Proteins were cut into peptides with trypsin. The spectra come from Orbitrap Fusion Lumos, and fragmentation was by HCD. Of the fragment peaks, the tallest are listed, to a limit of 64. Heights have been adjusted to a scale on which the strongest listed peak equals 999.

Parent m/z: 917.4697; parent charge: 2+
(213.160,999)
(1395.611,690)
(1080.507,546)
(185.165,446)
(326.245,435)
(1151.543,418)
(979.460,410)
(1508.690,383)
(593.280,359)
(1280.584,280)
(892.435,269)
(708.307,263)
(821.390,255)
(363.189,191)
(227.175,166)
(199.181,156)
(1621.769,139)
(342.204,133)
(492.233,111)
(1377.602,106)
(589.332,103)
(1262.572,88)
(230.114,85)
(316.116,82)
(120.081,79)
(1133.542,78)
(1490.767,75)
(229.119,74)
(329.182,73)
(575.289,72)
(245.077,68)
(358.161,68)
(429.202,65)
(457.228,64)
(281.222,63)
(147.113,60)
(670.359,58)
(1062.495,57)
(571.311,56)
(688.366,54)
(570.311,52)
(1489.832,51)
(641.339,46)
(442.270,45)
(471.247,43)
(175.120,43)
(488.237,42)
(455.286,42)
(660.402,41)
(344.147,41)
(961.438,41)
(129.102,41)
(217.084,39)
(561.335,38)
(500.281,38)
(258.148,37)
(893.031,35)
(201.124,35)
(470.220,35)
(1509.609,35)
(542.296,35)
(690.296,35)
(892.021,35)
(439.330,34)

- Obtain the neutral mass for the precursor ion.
  A neutral mass of 1832.925 Da follows from (m/z − 1.00728) × 2.

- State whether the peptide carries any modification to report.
  No, none to report.

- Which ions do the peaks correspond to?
  147.113 (y(1)), 363.189 (y(3)), 492.233 (y(4)), 593.280 (y(5)), 708.307 (y(6)), 821.390 (y(7)), 892.435 (y(8)), 979.460 (y(9)), 1080.507 (y(10)), 1151.543 (y(11)), 1280.584 (y(12)), 1395.611 (y(13)), 1508.690 (y(14)), 1621.769 (y(15)), 213.160 (b(2)), 326.245 (b(3)), 439.330 (b(4)), 129.102 (y(1)-H2O), 258.148 (y(2)-H2O), 690.296 (y(6)-H2O), 961.438 (y(9)-H2O), 1062.495 (y(10)-H2O), 1133.542 (y(11)-H2O), 1262.572 (y(12)-H2O), 1377.602 (y(13)-H2O), 185.165 (a(2)), 199.181 (LL-CO internal), 201.124 (LD-CO internal), 217.084 (DT internal), 227.175 (LL internal), 229.119 (LD internal), 245.077 (DE internal), 316.116 (DEA internal), 342.204 (LLD internal), 358.161 (LDE internal), 429.202 (LDEA internal), 455.286 (LLLD internal), 471.247 (LLDE internal)

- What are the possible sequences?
  VLLLDEATSALDTESEK
How sure: 99%